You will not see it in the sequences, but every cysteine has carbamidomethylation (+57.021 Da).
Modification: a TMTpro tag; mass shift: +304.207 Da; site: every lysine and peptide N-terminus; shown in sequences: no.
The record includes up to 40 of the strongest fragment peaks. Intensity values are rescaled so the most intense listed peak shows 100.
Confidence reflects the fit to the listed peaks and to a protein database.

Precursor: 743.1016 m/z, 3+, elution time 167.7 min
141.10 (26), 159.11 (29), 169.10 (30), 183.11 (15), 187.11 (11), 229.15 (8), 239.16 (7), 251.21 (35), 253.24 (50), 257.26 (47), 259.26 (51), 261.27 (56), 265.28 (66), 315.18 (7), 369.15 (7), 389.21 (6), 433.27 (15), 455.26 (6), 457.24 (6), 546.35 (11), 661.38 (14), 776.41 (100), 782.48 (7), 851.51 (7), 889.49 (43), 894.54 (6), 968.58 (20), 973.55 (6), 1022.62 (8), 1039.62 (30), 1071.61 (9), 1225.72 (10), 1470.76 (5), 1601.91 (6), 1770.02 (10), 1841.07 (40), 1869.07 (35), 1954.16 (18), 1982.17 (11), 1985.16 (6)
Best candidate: QIDDILSVASVRPAVLQV (confidence 0.99)
Monoisotopic mass: 2226.2908 Da; Error: -3.5 ppm; Matched intensity: 43%; Source protein: Aldo-keto reductase family 1 member A1 (AKR1A1, O70473); Organism: Cricetulus griseus; Neutral mass: 2226.283 Da; Peptide ends: one end was not made by the enzyme
Ions assigned:
141.10 26 none
159.11 29 none
169.10 30 none
183.11 15 none
187.11 11 none
229.15 8 none
239.16 7 none
251.21 35 none
253.24 50 none
257.26 47 none
259.26 51 none
261.27 56 none
265.28 66 none
315.18 7 none
369.15 7 none
389.21 6 none
433.27 15 b1
455.26 6 none
457.24 6 none
546.35 11 b2
661.38 14 b3
776.41 100 b4
782.48 7 y7
851.51 7 none
889.49 43 b5
894.54 6 none
968.58 20 y9
973.55 6 none
1022.62 8 none
1039.62 30 y10
1071.61 9 b7-H2O
1225.72 10 y12
1470.76 5 none
1601.91 6 b12
1770.02 10 b14
1841.07 40 a15
1869.07 35 b15
1954.16 18 a16
1982.17 11 b16
1985.16 6 none

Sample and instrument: The sample was taken from Cricetulus griseus. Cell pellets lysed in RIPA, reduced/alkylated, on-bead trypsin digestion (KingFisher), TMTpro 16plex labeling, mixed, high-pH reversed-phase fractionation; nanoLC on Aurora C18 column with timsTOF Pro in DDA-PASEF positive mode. The sample: run type: fraction series; strain: CHO-K1 GS; material: cells; extract: tryptic peptides, high pH reversed-phase fraction; fraction: fraction 3. Proteins were proteolysed with trypsin. Data acquired on timsTOF Pro.